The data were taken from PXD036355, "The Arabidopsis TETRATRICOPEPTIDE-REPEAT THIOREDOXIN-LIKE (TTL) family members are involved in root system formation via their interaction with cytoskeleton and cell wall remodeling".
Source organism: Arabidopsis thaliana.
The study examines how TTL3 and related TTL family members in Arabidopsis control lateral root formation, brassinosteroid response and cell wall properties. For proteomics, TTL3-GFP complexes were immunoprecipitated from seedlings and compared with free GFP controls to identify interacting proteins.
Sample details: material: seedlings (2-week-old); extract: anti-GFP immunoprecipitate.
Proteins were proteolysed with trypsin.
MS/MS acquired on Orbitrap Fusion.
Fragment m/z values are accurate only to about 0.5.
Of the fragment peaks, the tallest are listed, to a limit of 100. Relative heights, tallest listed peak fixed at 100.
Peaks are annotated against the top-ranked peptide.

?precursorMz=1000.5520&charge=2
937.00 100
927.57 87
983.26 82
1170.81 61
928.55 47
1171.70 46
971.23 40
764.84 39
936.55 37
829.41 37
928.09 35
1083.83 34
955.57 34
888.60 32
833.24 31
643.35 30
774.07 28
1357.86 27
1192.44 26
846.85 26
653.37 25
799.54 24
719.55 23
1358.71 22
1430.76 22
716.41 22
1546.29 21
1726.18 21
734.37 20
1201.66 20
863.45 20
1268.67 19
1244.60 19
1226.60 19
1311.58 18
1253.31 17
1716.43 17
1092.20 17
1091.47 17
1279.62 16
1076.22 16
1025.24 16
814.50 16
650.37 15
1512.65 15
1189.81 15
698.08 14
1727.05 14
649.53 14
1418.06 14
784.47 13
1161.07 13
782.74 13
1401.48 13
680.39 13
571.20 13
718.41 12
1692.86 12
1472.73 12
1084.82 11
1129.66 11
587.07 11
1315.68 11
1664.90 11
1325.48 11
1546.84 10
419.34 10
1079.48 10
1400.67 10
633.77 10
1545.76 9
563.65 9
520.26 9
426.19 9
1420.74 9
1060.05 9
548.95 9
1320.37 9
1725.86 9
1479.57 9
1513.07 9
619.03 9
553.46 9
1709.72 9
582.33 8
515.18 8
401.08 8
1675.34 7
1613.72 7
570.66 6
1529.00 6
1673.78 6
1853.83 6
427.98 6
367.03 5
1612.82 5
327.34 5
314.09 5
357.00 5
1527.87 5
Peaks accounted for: 643.35 is y6 | 799.54 is y7 +R | 955.57 is y9 +GV | 1083.83 is y10 +Q | 1170.81 is y11 +S | 1430.76 is y13 +FL | 1545.76 is y14 +D | 1673.78 is y15 +K | 327.34 is b2 +YY | 1201.66 is b10 | 1357.86 is b11 +R | 1612.82 is b14 +PSA | 1725.86 is b15 +L | 1853.83 is b16 +K | 927.57 is b16++ | 1527.87 is y14-H2O | 1529.00 is y14-NH3 | 1084.82 is y10 13C | 1171.70 is y11 13C | 1358.71 is b11 13C
Candidate: YYKDFLSQGVRPSALKK
Match confidence: secure, 99%
Mass error: +0.2 ppm
Share of listed intensity explained: 25%
Cleavages seen: 11 of 16
Residues the ladder does not order: F5-L6, G9-V10, P12-A14